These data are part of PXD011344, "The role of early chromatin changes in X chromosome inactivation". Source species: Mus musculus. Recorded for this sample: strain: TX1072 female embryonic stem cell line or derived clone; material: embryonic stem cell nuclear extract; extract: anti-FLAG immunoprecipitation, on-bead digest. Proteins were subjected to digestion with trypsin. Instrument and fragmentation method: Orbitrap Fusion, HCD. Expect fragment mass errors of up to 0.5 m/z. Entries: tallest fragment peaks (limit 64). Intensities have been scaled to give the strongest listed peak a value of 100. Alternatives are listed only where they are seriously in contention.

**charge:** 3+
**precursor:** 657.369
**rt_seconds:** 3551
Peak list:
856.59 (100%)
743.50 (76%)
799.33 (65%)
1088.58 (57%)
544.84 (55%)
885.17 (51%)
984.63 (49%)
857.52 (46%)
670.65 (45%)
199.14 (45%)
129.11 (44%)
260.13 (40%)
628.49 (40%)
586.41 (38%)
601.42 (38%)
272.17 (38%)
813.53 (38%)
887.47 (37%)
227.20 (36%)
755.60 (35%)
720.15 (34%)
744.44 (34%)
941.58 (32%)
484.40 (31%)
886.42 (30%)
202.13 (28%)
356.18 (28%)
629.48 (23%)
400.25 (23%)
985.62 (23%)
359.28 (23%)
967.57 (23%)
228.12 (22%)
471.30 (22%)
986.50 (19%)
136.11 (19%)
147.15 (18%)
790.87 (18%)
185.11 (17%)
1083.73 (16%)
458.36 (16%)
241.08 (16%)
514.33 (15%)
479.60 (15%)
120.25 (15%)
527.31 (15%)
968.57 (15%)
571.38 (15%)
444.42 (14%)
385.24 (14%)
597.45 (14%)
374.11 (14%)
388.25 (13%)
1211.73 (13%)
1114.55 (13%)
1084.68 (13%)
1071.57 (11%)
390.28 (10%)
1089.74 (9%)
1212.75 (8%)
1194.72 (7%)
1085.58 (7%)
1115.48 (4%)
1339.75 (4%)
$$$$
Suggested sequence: GGSGDSAVKQVQIDGLVVLK
Reliability: near certain
Not ruled out: none
Matched intensity: 58%
Bonds covered: 16 of 19
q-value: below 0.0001
From protein: Eukaryotic translation initiation factor 3 subunit H (Eif3h, Q91WK2)
Protein positions: 29-48
Precursor neutral mass: 1969.085 Da
Stretches of unproven order: G1-S3, G4-D5
Explained peaks:
* 129.11 = y1-H2O
* 147.15 = y1
* 202.13 = b3
* 241.08 = b4-H2O
* 260.13 = y2
* 356.18 = b5-H2O
* 359.28 = y3
* 374.11 = b5
* 444.42 = b10^2+
* 458.36 = y4
* 571.38 = y5
* 597.45 = y11-H2O^2+
* 628.49 = y6
* 670.65 = y12^2+
* 720.15 = y13^2+
* 743.50 = y7
* 744.44 = y7 isotope
* 755.60 = y14^2+
* 799.33 = y15^2+
* 856.59 = y8
* 857.52 = y8 isotope
* 885.17 = y17^2+
* 887.47 = b10
* 967.57 = y9-NH3
* 968.57 = y9-NH3 isotope
* 984.63 = y9
* 985.62 = y9 isotope
* 1083.73 = y10
* 1084.68 = y10 isotope
* 1114.55 = b12
* 1115.48 = b12 isotope
* 1194.72 = y11-NH3
* 1211.73 = y11
* 1212.75 = y11 isotope
* 1339.75 = y12